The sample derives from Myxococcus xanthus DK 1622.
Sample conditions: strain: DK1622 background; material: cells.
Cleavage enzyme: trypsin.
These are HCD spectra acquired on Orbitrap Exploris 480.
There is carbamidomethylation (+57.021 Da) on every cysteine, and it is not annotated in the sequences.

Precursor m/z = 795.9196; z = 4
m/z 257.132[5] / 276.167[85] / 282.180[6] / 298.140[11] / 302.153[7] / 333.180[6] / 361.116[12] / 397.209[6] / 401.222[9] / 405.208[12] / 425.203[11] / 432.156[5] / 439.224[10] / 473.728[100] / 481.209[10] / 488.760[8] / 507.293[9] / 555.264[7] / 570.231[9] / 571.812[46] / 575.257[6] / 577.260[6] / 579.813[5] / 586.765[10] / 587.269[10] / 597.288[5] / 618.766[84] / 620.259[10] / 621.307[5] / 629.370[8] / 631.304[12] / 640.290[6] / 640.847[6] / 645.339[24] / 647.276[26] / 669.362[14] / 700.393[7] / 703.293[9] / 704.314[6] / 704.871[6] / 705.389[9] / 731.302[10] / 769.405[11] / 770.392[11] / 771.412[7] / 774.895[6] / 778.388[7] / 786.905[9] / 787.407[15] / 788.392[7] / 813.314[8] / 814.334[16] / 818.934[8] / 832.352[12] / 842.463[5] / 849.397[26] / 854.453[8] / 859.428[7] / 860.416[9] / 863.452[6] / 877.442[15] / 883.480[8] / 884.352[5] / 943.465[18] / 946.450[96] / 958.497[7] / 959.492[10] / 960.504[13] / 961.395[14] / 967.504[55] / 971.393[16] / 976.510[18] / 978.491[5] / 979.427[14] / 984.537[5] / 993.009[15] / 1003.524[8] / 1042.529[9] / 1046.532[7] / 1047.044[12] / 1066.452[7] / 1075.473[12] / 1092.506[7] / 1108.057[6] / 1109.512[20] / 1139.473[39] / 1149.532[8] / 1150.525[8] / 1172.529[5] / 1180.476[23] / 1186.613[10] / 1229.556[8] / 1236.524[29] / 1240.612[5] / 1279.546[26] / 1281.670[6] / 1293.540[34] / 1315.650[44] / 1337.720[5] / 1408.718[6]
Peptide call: TNVNYTLAVISAPEAVEAGPGAAAAAAAPAKDAK
P(correct): 90%
Mods: none; Precursor error: +1.0 ppm; Matched intensity: 18%; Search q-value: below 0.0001; Taxon: Myxococcus xanthus; Observed mass: 3179.649 Da; Order not shown by the fragments: T1-A8, S11-A12, P13-E14, P20-A23, P29-K31, D32-K34
Assignments:
b3-NH3 298.14
y3 333.18
b5-NH3 575.26
y6 629.37
y15(2+) 640.85
y22(3+) 645.34
y16(2+) 669.36
y7 700.39
y17(2+) 704.87
y18(2+) 769.41
b7-H2O 788.39
y19(2+) 818.93
y9 842.46
y20(2+) 854.45
b8-H2O 859.43
b8-NH3 860.42
b8 877.44
b9-H2O 958.50
b9-NH3 959.49
y22(2+) 967.50
b9 976.51
y11 984.54
y24(2+) 1046.53
y16 1337.72
Probable co-eluting peptide: ACEAEGLTFIGPPASAMDSM(+15.99)GEK, 3+, precursor 795.68. Ions: b3 361.12, b4 432.16, b7 731.30, y7 813.31, b8 832.35, y8 884.35, b10 1092.51, y11 1139.47, y12 1236.52, y13 1293.54